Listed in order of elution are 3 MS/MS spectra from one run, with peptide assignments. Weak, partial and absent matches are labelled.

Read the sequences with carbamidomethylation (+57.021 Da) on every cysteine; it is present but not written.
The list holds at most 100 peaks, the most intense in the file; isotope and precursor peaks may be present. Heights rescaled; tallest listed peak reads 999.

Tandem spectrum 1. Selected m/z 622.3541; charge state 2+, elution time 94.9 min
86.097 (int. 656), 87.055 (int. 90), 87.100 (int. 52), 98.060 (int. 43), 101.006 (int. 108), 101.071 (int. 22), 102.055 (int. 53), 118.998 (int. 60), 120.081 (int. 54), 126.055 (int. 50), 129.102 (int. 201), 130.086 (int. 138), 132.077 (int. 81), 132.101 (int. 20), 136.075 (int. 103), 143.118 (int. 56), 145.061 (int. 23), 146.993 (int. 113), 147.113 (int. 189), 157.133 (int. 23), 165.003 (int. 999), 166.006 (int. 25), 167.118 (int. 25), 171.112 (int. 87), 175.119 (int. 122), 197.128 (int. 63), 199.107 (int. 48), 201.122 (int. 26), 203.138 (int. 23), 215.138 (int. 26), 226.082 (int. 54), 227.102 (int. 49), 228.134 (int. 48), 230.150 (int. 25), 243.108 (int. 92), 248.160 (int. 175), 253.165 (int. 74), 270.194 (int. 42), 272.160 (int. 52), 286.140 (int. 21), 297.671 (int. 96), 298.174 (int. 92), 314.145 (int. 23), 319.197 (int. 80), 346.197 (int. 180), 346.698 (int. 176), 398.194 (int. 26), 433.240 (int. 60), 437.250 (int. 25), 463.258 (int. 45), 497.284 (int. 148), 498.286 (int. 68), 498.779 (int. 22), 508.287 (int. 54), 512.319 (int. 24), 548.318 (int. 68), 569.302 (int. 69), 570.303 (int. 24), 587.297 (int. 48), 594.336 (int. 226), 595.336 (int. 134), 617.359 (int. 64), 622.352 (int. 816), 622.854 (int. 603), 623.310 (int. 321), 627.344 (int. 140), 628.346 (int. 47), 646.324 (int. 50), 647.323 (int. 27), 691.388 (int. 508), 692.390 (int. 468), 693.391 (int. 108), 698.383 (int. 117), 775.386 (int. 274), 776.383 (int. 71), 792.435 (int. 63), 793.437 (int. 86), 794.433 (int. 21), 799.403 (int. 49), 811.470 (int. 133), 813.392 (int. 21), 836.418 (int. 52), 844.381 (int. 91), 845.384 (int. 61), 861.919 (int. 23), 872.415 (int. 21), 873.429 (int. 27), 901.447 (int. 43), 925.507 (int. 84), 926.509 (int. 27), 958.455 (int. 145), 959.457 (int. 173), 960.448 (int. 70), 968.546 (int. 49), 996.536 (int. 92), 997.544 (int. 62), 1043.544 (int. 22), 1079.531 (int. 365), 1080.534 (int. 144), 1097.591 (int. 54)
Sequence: LRLEDAINATK
Probability: 45%
Not ruled out: LRIEDALNATK (prob. 45%)
I/L variants: identical fragment masses.
Assignments, assuming the first: [(622.352, "precursor++"), (86.097, "imm L/I"), (622.854, "precursor++ 13C"), (129.102, "y1-H2O+"), (147.113, "y1+"), (248.160, "y2+"), (627.344, "b5+"), (130.086, "y1-NH3+"), (811.470, "b7+"), (698.383, "b6+"), (996.536, "b9+"), (87.055, "imm N"), (925.507, "b8+"), (319.197, "y3+"), (253.165, "b2-NH3+"), (617.359, "y6+"), (997.544, "b9+ 13C"), (433.240, "y4+"), (1097.591, "b10+"), (102.055, "imm E"), (87.100, "imm L/I 13C"), (968.546, "a9+"), (628.346, "b5+ 13C"), (463.258, "b8++"), (270.194, "b2+"), (926.509, "b8+ 13C"), (230.150, "y2-H2O+"), (512.319, "b4+"), (498.779, "b9++")]

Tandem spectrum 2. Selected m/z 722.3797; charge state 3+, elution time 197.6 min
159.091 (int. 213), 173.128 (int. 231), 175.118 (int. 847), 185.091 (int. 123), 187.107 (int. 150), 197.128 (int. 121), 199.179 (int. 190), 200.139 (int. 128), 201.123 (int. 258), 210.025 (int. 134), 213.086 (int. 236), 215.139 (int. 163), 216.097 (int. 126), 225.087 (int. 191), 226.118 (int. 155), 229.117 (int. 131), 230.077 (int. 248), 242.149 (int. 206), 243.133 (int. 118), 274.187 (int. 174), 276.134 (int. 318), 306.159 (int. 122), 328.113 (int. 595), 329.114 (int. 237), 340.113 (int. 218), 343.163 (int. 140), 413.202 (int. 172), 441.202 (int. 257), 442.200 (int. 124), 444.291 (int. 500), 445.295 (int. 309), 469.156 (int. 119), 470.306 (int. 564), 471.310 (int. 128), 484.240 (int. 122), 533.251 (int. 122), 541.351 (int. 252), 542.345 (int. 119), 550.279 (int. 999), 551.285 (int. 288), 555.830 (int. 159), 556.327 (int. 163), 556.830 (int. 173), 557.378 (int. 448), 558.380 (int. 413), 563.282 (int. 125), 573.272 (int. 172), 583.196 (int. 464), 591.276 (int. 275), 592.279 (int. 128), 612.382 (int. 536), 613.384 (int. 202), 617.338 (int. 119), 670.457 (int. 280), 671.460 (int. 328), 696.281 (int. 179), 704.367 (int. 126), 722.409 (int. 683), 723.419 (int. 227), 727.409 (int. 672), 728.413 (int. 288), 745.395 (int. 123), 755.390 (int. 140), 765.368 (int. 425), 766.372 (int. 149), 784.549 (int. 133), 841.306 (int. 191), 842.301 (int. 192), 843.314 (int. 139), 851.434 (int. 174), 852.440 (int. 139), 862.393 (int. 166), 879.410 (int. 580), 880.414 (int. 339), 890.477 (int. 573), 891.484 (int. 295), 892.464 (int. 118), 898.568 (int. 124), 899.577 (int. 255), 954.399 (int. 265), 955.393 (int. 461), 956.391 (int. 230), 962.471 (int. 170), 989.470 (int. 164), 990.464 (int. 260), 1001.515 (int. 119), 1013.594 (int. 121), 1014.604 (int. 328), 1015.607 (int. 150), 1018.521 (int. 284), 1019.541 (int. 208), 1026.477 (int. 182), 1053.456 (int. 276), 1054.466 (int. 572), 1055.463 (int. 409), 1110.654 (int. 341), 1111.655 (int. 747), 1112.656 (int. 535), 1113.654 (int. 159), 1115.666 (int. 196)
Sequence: VSIDSVTAVFQQYDAAPVVR
Probability: 99%
Formula: C97H153N25O31; Theoretical neutral mass: 2164.1164 Da; Precursor error: +0.4 ppm
Assignments: [(175.118, "y1+"), (727.409, "y7+"), (890.477, "y8+"), (470.306, "y4+"), (612.382, "y6+"), (891.484, "y8+ 13C"), (728.413, "y7+ 13C"), (1018.521, "y9+"), (541.351, "y5+"), (1019.541, "b10+"), (613.384, "y6+ 13C"), (274.187, "y2+"), (187.107, "b2+"), (755.390, "b8-H2O+"), (471.310, "y4+ 13C"), (484.240, "b5-H2O+"), (1001.515, "b10-H2O+")]

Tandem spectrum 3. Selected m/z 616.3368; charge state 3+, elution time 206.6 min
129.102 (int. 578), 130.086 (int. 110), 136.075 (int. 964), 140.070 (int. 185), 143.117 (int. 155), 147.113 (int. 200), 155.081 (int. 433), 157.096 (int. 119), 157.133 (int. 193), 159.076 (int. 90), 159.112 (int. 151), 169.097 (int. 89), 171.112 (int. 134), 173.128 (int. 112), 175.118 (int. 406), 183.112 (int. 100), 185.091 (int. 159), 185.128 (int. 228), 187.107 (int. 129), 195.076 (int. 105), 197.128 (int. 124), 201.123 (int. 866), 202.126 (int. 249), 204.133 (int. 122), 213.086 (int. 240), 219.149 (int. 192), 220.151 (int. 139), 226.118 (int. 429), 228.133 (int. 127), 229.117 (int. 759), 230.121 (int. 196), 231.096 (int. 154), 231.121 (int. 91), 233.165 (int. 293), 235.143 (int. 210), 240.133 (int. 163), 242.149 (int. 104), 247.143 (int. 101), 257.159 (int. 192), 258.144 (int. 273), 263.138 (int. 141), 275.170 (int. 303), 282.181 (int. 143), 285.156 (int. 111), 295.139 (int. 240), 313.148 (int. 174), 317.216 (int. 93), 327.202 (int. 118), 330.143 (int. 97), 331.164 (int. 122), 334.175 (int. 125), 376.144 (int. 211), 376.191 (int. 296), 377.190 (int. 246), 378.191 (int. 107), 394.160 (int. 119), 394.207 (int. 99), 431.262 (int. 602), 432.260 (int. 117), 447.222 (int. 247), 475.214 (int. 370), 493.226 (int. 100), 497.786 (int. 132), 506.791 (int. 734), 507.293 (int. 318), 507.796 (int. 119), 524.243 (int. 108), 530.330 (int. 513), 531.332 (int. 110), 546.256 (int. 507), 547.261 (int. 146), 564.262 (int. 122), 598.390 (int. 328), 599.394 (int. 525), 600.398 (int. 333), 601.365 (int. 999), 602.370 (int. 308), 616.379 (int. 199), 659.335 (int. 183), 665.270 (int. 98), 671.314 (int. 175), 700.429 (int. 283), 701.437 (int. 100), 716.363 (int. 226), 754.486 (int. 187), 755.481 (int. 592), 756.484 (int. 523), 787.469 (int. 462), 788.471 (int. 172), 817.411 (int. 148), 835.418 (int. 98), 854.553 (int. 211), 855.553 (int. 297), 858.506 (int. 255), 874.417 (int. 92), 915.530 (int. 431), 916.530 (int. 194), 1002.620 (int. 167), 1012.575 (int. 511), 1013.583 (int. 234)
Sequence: ETYVALGTPGASVAVGVQK
Probability: 99%
Formula: C82H135N21O27; Theoretical neutral mass: 1845.9836 Da; Precursor error: +2.7 ppm
Assignments: [(601.365, "y6+"), (136.075, "imm Y"), (506.791, "y11++"), (431.262, "y4+"), (129.102, "y1-H2O+"), (530.330, "y5+"), (1012.575, "y11+"), (546.256, "b5-H2O+"), (787.469, "y8+"), (155.081, "internal PG"), (915.530, "y10+"), (226.118, "internal PGA"), (475.214, "b4-H2O+"), (507.293, "y11++ 13C"), (602.370, "y6+ 13C"), (275.170, "y2+"), (700.429, "y7+"), (258.144, "y2-NH3+"), (858.506, "y9+"), (213.086, "b2-H2O+"), (1013.583, "y11+ 13C"), (185.128, "internal AL"), (716.363, "b7-H2O+"), (376.144, "b3-H2O+"), (235.143, "internal YV-CO"), (147.113, "y1+"), (916.530, "y10+ 13C"), (157.133, "internal AL-CO"), (257.159, "y5-NH3++"), (659.335, "b6-H2O+"), (313.148, "internal GTPG"), (788.471, "y8+ 13C"), (143.117, "internal VA-CO"), (231.096, "b2+"), (159.112, "internal SV-CO"), (817.411, "b8-H2O+"), (547.261, "b5-H2O+ 13C"), (263.138, "internal YV"), (171.112, "internal VA"), (497.786, "y11-H2O++"), (187.107, "internal SV"), (228.133, "internal VQ"), (334.175, "internal YVA"), (564.262, "b5+"), (507.796, "y11++ 13C2"), (394.160, "b3+"), (157.096, "internal VG"), (327.202, "internal VAVG"), (285.156, "internal GVQ"), (130.086, "y1-NH3+"), (531.332, "y5+ 13C"), (242.149, "internal ALG"), (493.226, "b4+"), (701.437, "y7+ 13C"), (835.418, "b8+"), (159.076, "internal GT"), (169.097, "internal SV-H2O")]

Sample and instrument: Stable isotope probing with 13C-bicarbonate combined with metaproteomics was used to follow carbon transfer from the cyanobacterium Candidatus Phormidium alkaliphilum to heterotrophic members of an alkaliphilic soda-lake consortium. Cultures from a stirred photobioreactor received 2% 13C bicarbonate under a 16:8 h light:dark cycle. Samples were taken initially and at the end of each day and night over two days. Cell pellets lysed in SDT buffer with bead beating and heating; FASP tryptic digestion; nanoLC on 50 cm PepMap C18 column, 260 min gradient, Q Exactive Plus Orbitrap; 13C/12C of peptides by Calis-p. The sample: organism: cyanobacterial consortium (Candidatus Phormidium alkaliphilum with heterotrophic bacteria); material: cell pellet; treatment: 13C-bicarbonate (2% 13C); setting: stirred photobioreactor, 16:8 h light:dark. Protease: trypsin. Acquired with HCD fragmentation.